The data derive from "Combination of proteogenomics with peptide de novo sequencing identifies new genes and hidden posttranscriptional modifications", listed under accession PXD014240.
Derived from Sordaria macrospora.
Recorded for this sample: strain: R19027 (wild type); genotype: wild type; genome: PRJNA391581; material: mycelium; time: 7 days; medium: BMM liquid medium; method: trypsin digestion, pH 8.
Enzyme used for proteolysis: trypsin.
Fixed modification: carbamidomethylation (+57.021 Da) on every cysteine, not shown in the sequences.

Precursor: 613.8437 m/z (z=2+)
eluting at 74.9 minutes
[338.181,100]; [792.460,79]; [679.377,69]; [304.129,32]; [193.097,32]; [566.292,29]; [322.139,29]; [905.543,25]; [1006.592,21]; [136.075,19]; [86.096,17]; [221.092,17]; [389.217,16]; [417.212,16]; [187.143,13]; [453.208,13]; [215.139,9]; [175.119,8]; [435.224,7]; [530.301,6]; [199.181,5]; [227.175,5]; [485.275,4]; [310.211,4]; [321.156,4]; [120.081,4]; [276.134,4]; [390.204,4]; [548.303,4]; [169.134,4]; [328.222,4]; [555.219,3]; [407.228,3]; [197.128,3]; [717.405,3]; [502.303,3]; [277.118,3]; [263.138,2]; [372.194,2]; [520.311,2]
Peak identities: 175.12 y1 +R; 338.18 y2 +Y; 453.21 y3 +D; 566.29 y4 +L; 679.38 y5 +L; 792.46 y6 +L; 905.54 y7 +L; 1006.59 y8 +T; 221.09 b2 +GY; 322.14 b3 +T; 435.22 b4 +L; 548.30 b5 +L; 321.16 y2-NH3; 304.13 b3-H2O; 417.21 b4-H2O; 530.30 b5-H2O; 193.10 a2; 407.23 a4; 520.31 a5; 187.14 internal TL-CO; 197.13 internal TL-H2O; 199.18 internal LL-CO; 215.14 internal TL; 227.18 internal LL; 310.21 internal TLL-H2O; 328.22 internal TLL; 86.10 imm(L/I); 136.08 imm(Y)
Assignment: GYTLLLLDYR 99%
Modified residues: none; Theoretical neutral mass: 1225.6707 Da; Share of listed intensity explained: 92%; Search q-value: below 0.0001; From protein: AB hydrolase-1 domain-containing protein (SMACR_00373, A0A8S8ZJ94); Location: 103-112; Taxon: Sordaria macrospora